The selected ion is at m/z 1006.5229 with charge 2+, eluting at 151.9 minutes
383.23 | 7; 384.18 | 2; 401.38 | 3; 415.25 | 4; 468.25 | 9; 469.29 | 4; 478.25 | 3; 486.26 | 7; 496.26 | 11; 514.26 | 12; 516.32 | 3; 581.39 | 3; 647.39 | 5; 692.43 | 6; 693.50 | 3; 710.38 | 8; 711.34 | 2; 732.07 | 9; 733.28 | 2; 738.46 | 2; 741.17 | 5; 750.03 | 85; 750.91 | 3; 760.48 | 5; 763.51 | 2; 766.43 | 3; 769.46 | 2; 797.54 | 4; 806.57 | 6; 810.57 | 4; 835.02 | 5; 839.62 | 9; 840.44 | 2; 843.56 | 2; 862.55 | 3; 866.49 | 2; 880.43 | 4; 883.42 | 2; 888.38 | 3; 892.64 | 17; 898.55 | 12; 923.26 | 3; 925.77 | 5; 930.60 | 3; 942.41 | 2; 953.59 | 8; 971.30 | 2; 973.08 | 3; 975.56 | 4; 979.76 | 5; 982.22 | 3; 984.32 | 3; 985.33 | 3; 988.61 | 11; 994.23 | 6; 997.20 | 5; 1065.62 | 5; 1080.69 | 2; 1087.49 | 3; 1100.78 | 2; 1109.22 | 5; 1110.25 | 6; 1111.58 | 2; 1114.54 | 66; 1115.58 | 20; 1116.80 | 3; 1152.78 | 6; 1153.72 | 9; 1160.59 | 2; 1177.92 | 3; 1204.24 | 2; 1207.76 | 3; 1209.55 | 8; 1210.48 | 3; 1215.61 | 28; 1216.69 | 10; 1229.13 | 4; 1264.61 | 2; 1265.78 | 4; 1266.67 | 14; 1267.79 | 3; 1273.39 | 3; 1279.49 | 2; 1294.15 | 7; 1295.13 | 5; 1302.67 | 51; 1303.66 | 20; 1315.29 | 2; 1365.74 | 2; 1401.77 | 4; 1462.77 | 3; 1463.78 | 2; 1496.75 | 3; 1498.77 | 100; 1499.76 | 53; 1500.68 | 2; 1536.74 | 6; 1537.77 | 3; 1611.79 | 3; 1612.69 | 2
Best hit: EVN(deam)GIPVSTPEQLMDIIR, probability 0.95
PTMs: deamidation on N3 | Calculated monoisotopic mass: 2011.0296 Da | Precursor error: +0.8 ppm | Explained intensity: 63% | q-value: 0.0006 | Neutral mass: 2011.031 Da
What each peak is: 401.38: y(3)+ | 486.26: a(5)+ | 496.26: b(5)-H2O+ | 514.26: b(5)+ | 516.32: y(4)+ | 647.39: y(5)+ | 710.38: b(7)+ | 711.34: b(7)+ M+1 | 750.03: y(13)++ | 760.48: y(6)+ | 769.46: a(8)+ | 880.43: b(9)-H2O+ | 892.64: y(16)++ | 898.55: b(9)+ | 1114.54: y(9)+ | 1115.58: y(9)+ M+1 | 1215.61: y(10)+ | 1216.69: y(10)+ M+1 | 1302.67: y(11)+ | 1303.66: y(11)+ M+1 | 1365.74: b(13)+ | 1401.77: y(12)+ | 1496.75: b(14)+ | 1498.77: y(13)+ | 1499.76: y(13)+ M+1

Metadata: Sample species: Magallana gigas. Experimental condition: material: gill mitochondria; extract: phosphoprotein-enriched mitochondrial proteins. Proteins were cut into peptides with trypsin. Precursors were fragmented using CID. Fragment masses are of low resolution, good to about 0.5 m/z.